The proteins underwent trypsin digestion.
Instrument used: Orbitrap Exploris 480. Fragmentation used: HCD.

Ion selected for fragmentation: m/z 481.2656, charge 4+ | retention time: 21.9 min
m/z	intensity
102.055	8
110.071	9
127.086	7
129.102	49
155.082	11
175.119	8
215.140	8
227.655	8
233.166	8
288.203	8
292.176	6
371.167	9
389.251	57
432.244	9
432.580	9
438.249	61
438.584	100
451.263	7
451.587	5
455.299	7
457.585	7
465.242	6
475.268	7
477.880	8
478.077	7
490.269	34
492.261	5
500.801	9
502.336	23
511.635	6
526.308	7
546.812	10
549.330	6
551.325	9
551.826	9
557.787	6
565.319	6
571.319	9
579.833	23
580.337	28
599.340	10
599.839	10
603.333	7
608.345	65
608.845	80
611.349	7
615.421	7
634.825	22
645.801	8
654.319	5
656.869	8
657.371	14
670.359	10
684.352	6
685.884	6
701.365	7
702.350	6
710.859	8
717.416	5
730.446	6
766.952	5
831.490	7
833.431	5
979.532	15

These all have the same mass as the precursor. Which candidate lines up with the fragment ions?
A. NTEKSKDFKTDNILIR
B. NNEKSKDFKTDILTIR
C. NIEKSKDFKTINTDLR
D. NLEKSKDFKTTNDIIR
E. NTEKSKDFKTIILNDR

Select B (NNEKSKDFKTDILTIR). Counting the matched b and y ions gives 3 for A, 13 for B, 3 for C, 3 for D and 2 for E.

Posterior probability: 99%
Fragment ions:
| m/z | ion |
|---|---|
| 102.055 | imm E |
| 175.119 | y1 |
| 288.203 | y2 |
| 389.251 | y3 |
| 502.336 | y4 |
| 565.319 | y14 3+ |
| 603.333 | y15 3+ |
| 611.349 | y10 2+ |
| 615.421 | y5 |
| 645.801 | b11-NH3 2+ |
| 654.319 | b11 2+ |
| 701.365 | b6 |
| 702.350 | b12-NH3 2+ |
| 710.859 | b12 2+ |
| 730.446 | y6 |
| 831.490 | y7 |